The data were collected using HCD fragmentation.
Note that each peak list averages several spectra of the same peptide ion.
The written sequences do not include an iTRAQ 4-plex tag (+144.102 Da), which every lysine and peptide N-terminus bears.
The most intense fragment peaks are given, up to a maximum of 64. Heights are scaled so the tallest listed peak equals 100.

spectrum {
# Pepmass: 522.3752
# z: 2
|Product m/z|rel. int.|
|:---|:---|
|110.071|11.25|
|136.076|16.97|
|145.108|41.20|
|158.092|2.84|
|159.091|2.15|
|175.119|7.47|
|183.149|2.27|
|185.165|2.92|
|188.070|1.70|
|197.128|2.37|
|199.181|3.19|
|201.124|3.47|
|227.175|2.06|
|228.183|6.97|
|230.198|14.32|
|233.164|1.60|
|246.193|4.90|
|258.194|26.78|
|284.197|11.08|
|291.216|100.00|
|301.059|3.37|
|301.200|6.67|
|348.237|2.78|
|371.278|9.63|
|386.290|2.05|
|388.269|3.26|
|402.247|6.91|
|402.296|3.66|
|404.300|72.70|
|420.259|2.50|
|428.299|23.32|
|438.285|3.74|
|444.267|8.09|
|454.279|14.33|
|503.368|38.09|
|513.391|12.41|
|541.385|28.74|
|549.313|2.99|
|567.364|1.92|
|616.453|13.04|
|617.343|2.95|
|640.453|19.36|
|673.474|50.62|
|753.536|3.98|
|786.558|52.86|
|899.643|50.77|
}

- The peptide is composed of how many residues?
  7 amino acid residues.

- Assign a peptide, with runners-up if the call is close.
  - ILGLVIK (prob. 0.99)

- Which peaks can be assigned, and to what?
  291.216 (y1), 404.300 (y2), 786.558 (y6), 673.474 (y5), 145.108 (tag ion), 503.368 (y3), 541.385 (b4), 258.194 (b1), 428.299 (b3), 640.453 (b5), 230.198 (a1), 616.453 (y4), 513.391 (a4), 284.197 (LGL internal), 371.278 (b2), 753.536 (b6), 386.290 (y2-H2O)

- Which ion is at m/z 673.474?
  m/z 673.474 is due to y5, that is, the last 5 residues (GLVIK), charge 1+.

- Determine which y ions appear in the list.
  y1, y2, y3, y4, y5 and y6.

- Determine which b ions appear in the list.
  b1, b2, b3, b4, b5 and b6.